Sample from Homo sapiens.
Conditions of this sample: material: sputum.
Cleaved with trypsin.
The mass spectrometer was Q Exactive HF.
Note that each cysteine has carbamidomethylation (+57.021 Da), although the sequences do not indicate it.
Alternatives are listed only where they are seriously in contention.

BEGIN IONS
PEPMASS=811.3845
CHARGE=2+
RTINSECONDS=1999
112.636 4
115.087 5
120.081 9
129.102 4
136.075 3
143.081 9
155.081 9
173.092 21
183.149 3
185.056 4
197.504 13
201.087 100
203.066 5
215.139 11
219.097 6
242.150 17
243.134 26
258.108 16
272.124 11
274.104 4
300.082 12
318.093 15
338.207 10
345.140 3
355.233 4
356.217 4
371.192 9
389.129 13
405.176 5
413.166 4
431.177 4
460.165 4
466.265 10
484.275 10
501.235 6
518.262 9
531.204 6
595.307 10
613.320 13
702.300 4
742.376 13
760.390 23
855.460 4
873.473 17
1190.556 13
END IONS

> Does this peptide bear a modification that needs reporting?
Nope.

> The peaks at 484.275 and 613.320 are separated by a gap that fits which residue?
Difference 129.045, in line with glutamate (E) (residue mass 129.043).

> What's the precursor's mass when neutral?
M = (m/z − 1.00728) × 2 = 1620.754 Da.

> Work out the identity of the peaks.
y2 +EA (219.10), b2 +EL (243.13), b3 +L (356.22), b4 +Q (484.28), b5 +E (613.32), b6 +F (760.39), b7 +I (873.47), b10 +DSD (1190.56), y2-H2O (201.09), y3-H2O (272.12), b3-H2O (338.21), b4-H2O (466.27), b5-H2O (595.31), b6-H2O (742.38), b7-H2O (855.46), a2 (215.14), AA-CO internal (115.09), AA internal (143.08), DS-H2O internal (185.06), DS internal (203.07), LQ internal (242.15), QE internal (258.11), SDA internal (274.10), DSD-H2O internal (300.08), DSD internal (318.09), SDAA internal (345.14), LLQ internal (355.23), LQE internal (371.19), DSDA internal (389.13), QEF internal (405.18), IDSD internal (431.18), LQEF internal (518.26), imm(F) (120.08)

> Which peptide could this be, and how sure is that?
ELLQEFIDSDAAAEA, 99%

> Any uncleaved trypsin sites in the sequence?
Count: 0.